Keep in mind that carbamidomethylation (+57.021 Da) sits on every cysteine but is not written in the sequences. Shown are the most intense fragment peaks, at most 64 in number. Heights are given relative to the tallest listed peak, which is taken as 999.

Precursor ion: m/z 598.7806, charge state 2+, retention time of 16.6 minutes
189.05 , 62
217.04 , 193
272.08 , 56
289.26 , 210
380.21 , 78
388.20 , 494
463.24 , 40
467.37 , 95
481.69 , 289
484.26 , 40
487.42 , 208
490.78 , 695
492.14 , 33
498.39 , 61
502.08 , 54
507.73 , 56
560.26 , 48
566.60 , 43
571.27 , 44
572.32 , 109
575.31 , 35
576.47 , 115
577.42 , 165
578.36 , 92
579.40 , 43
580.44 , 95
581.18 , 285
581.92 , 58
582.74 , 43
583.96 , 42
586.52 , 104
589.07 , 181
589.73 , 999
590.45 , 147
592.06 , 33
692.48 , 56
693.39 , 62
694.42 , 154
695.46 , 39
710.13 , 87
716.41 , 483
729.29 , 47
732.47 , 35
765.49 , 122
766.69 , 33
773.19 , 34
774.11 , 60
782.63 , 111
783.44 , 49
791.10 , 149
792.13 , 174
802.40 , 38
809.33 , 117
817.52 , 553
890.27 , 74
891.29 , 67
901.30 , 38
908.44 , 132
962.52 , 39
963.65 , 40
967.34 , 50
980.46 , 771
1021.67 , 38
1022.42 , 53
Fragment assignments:
* 189.05 = a2
* 217.04 = b2
* 272.08 = y2-17
* 289.26 = y2
* 380.21 = b3
* 388.20 = y3
* 463.24 = b4-18
* 487.42 = y4
* 490.78 = y8^2+
* 589.73 = p-18^2+
* 693.39 = b6-17
* 710.13 = b6
* 716.41 = y6
* 809.33 = b7
* 817.52 = y7
* 908.44 = b8
* 962.52 = y8-18
* 980.46 = y8
* 1022.42 = b9
Rank 1: SEYTNDVVNR 0.99
Modified residues: none
Molecular formula: C49H77N15O20
Monoisotopic mass: 1195.5469 Da
Bonds covered: 7 of 9
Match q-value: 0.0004
Measured neutral mass: 1195.547 Da
Order not fixed by the main ion series: S1-E2, N5-D6

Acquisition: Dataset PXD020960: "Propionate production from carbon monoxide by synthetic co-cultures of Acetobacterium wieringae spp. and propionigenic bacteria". Species in the dataset: Acetobacterium wieringae and Anaerotignum neopropionicum DSM 3847. Conditions of this sample: strain: Acetobacterium wieringae strain JM + Anaerotignum neopropionicum DSM 3847; material: cell pellet; treatment: carbon monoxide with 20 mM acetate; medium: basal medium with 1 mM formate, 0.1 g/L yeast extract, 20 mM acetate, CO/N2/CO2 (50:30:20) headspace; time: day 15; extract: SDS lysate, in-gel trypsin digest; fraction: gel slice 1. Enzymatic digestion was performed using trypsin. Mass spectrometer LTQ Orbitrap, fragmentation CID. Expect fragment mass errors of up to 0.5 m/z.